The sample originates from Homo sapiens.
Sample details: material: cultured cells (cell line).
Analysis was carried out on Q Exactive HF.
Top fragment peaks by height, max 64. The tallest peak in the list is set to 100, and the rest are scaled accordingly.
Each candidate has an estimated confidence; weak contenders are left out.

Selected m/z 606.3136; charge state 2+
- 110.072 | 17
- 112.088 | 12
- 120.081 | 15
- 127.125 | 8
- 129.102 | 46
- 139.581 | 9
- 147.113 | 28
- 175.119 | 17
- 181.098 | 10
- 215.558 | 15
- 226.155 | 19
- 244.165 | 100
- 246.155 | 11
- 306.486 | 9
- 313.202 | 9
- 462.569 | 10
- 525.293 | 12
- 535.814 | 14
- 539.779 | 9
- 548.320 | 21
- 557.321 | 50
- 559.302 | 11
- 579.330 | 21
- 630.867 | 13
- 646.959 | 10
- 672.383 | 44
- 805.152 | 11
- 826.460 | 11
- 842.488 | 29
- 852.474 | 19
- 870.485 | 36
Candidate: no reliable match
Precursor neutral mass: 1210.613 Da